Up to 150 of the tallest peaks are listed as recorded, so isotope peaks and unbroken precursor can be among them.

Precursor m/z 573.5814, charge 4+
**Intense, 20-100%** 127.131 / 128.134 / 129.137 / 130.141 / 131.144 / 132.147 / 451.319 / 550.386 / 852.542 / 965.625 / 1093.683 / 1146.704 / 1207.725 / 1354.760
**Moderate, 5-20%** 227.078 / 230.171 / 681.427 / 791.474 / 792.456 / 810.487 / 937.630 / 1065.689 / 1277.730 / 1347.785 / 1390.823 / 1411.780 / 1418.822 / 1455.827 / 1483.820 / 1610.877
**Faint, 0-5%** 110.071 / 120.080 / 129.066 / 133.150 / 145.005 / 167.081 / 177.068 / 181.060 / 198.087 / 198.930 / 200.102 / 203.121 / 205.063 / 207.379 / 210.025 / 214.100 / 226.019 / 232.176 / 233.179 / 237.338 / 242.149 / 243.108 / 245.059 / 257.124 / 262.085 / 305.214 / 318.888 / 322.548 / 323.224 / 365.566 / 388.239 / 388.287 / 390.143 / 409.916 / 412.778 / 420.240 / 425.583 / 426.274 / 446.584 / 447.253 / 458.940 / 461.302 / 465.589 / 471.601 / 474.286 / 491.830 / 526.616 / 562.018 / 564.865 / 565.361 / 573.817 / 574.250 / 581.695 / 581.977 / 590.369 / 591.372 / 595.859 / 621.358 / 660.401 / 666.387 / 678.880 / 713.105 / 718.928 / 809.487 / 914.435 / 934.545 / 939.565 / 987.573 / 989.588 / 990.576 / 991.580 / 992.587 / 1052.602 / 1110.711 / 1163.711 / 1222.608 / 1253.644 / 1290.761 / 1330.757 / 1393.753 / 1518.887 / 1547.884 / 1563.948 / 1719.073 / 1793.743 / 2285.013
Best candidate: (+304.21)-DK(+304.21)LQNM(+15.99)GAQMVK(+304.21) - secure, 99%
Monoisotopic mass: 2290.2959 Da | Error: +0.3 ppm | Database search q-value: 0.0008
Interpreted peaks: 128.134 is reporter ion; 129.137 is reporter ion; 1207.725 is b5; 127.131 is reporter ion; 451.319 is y1; 1093.683 is b4; 131.144 is reporter ion; 132.147 is reporter ion; 130.141 is reporter ion; 550.386 is y2; 965.625 is b3; 1354.760 is b6; 852.542 is b2; 1411.780 is b7; 681.427 is y3; 1347.785 is b7-CH4SO; 1418.822 is b8-CH4SO; 1610.877 is b9; 937.630 is a3; 1065.689 is a4; 792.456 is y4-NH3; 791.474 is y4-H2O; 305.214 is whole tag; 262.085 is internal NM(+15.99); 420.240 is b1; 809.487 is y4; 129.066 is internal GA; 1290.761 is b6-CH4SO; 595.859 is b5-NH3++; 257.124 is internal GAQ; 133.150 is reporter ion; 200.102 is internal AQ; 205.063 is internal M(+15.99)G; 243.108 is internal QN; 177.068 is internal M(+15.99)G-CO; 242.149 is internal LQ; 390.143 is internal QNM(+15.99)

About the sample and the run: The digest was prepared with trypsin. Run on Orbitrap Exploris 480. Charge deconvolution was applied to those fragments whose charge was readable.